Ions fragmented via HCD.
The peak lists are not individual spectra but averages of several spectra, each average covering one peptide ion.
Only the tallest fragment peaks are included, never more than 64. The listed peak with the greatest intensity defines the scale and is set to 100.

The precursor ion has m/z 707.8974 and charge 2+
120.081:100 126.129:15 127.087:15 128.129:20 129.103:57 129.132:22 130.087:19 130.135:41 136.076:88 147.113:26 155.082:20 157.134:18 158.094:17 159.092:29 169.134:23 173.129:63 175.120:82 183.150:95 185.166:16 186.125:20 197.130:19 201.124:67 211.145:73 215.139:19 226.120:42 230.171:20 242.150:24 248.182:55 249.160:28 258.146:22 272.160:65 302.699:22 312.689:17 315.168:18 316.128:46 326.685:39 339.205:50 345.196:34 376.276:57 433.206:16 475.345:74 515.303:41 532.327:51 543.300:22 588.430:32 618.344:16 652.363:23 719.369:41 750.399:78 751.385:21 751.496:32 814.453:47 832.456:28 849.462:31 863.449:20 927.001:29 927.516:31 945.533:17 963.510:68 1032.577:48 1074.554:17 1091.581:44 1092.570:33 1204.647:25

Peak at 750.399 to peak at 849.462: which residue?
Gap 99.063: valine (V), residue mass 99.068.

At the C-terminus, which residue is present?
R = arginine.

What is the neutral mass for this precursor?
1413.780 Da = 2 × (m/z − 1.00728).

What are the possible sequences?
* LPLQNVSMPFLR: 99%

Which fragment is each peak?
mz,ion
120.081,immonium F
158.094,y1-NH3
175.120,y1
183.150,a2
211.145,b2
316.128,int(SMP)
339.205,int(PLQ)
515.303,y4-NH3
532.327,y4
750.399,y6
849.462,y7
963.510,y8
1074.554,y9-NH3
1091.581,y9
1092.570,y9 13C
1204.647,y10

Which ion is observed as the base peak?
Assignment for m/z 120.081: immonium F, i.e. the immonium ion of phenylalanine.

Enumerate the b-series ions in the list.
b2.

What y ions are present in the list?
y1, y4, y6, y7, y8, y9 and y10.

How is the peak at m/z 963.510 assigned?
m/z 963.510: y8, the last 8 residues (NVSMPFLR), charge 1+.